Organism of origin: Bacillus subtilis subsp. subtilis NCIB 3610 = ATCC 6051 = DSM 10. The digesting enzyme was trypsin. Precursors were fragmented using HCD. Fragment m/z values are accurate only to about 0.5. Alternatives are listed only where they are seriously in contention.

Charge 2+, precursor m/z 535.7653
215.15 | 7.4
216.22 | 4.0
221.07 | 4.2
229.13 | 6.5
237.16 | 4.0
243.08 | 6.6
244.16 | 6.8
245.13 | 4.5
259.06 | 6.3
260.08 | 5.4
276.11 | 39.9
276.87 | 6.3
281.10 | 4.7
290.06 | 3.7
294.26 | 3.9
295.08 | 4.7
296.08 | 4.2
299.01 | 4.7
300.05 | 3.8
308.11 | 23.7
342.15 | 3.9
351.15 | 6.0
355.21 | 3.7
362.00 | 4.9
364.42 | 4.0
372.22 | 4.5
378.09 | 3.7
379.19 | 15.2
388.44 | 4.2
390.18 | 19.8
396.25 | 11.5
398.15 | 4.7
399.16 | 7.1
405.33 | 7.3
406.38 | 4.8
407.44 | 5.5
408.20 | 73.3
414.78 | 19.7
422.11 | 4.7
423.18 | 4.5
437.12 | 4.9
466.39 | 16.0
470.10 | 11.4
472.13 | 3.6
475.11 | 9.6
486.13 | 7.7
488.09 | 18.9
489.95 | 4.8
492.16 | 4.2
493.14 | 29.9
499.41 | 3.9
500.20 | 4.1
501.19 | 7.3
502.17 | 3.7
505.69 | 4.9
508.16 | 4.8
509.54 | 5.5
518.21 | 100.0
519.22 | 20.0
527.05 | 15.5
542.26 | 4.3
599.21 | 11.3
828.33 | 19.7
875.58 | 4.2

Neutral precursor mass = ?
The m/z less the proton mass (1.00728), all multiplied by 2, is 1069.516 Da.

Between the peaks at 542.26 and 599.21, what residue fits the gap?
That is a gap of 56.95, so it matches glycine (G) (residue mass 57.02).

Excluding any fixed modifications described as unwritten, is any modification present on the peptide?
No, none to report.

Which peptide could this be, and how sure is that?
  IETQGHETR: very high, 99%

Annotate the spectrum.
215.15 → a2
243.08 → b2
259.06 → y2-NH3
276.11 → y2
414.78 → y7++
472.13 → b4
501.19 → a5
527.05 → prec-H2O++
542.26 → y4
599.21 → y5
828.33 → y7

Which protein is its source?
Sensor histidine kinase YvcQ (yvcQ, O06979), residues 268 to 276.